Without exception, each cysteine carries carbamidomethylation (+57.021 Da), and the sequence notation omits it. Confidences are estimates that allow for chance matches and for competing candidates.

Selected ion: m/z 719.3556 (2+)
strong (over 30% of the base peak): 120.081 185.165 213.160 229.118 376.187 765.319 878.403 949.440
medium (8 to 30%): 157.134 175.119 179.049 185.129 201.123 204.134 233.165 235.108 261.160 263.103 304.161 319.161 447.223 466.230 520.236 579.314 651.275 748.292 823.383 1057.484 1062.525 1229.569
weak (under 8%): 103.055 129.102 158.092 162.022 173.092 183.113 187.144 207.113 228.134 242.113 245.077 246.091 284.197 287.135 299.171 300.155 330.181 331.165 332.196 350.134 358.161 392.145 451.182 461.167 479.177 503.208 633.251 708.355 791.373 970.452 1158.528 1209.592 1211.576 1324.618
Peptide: IDFLAINMSEER
Probability: 0.99
Molecular formula: C62H100N16O21S; Calculated mass: 1436.6970 Da; Precursor error: -0.2 ppm; Explained intensity: 62%; Bonds covered: 10 of 11; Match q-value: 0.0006; Taxon: Staphylococcus aureus
Ion assignments:
mz,ion
120.081,immonium F
157.134,int LA-CO
158.092,y1-NH3
175.119,y1
185.129,int LA
201.123,a2
228.134,int IN
229.118,b2
233.165,int FL-CO
235.108,int DF-CO
246.091,int NM
261.160,int FL
263.103,int DF
287.135,y2-NH3
299.171,int AIN
304.161,y2
332.196,int FLA
376.187,b3
447.223,int DFLA
503.208,y4-NH3
520.236,y4
651.275,y5
748.292,y6-NH3
765.319,y6
878.403,y7
949.440,y8
1062.525,y9
1209.592,y10
1324.618,y11

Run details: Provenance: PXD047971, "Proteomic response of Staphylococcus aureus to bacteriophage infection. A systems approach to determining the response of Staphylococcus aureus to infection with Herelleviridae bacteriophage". Sample source (organism): Staphylococcus aureus. The study asks how a phage-resistant clinical Staphylococcus aureus strain of sequence type 239 responds to infection with a Herelleviridae phage. Exponential cultures were either infected with phage vB_SauM-515A1 at MOI 10 or left uninfected for 30 min, in three biological replicates, and analysed by proteomics alongside transcriptomics. Digestion protease: trypsin. Spectra were acquired on Q Exactive HF.